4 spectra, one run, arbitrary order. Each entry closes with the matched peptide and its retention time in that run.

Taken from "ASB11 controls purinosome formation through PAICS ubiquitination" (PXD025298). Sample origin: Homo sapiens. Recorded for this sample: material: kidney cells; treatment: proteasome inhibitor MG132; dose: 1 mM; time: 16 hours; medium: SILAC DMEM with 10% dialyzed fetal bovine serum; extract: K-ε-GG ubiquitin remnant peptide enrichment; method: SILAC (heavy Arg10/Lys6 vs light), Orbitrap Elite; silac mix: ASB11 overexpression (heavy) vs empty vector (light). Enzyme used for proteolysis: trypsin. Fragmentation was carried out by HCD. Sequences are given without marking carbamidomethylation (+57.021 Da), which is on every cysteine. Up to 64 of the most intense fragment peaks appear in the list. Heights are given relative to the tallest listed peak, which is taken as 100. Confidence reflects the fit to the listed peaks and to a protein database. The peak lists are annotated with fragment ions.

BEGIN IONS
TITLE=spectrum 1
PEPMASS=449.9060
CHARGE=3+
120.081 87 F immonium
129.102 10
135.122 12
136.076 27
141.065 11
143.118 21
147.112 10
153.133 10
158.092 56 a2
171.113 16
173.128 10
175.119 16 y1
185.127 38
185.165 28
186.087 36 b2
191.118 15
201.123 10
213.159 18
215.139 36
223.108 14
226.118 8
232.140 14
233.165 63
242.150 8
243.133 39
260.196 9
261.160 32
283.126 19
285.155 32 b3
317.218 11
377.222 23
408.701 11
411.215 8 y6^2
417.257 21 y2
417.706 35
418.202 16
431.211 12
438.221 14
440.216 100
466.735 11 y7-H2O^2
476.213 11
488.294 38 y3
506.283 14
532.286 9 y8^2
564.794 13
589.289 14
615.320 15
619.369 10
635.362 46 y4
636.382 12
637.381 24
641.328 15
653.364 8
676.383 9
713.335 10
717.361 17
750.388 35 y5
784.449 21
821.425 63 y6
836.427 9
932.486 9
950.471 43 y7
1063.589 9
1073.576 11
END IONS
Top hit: NAVLEADFAK[GG]R
How sure: 99%
tR = 39.1 min

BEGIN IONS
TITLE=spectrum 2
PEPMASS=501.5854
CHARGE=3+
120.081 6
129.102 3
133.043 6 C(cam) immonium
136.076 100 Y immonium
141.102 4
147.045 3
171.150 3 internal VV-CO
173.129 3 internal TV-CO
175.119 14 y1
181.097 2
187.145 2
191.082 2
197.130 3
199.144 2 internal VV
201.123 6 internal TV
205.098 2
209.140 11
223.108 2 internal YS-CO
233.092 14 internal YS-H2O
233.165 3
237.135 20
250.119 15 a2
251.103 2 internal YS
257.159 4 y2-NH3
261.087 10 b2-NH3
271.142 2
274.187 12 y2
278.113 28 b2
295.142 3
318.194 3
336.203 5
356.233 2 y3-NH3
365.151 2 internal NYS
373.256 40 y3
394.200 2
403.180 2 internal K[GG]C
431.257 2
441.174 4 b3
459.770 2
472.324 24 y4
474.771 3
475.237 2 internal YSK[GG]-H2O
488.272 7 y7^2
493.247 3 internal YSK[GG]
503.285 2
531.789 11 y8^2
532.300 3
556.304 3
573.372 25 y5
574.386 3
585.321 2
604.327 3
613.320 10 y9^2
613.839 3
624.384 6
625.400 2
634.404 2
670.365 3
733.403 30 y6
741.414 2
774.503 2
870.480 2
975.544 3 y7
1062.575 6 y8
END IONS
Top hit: YNYSK[GG]CTVVVR
How sure: 99%
tR = 31.5 min

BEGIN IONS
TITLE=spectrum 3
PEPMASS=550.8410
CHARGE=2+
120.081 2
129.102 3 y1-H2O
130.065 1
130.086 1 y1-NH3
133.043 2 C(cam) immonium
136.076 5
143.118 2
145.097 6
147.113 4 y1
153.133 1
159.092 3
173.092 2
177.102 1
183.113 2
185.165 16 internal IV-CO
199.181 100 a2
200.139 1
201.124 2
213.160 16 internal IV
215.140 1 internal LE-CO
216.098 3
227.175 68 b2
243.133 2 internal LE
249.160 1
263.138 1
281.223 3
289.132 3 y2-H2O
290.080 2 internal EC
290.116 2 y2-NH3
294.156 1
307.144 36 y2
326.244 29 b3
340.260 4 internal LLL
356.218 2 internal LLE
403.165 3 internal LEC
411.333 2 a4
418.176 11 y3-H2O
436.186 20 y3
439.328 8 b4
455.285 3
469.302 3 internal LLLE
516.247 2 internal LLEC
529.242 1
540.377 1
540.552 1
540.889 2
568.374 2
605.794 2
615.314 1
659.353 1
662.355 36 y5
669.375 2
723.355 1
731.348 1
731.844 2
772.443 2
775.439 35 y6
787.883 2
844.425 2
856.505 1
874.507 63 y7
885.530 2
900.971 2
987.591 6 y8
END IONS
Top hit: LIVLLLECK
How sure: 99%
tR = 69.2 min

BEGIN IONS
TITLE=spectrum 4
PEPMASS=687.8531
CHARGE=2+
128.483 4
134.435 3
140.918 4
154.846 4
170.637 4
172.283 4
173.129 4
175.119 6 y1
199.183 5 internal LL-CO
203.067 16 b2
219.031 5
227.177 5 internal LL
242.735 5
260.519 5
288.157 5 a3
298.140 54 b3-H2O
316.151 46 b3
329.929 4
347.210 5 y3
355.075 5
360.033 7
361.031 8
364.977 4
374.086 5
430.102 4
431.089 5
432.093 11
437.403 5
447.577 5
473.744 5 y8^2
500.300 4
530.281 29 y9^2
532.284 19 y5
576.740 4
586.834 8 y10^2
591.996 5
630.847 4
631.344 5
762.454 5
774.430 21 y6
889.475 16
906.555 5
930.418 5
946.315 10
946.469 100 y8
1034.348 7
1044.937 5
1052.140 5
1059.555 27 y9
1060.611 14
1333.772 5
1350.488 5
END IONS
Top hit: DSLLGDK[GG]GQTAR
How sure: 99%
tR = 27.7 min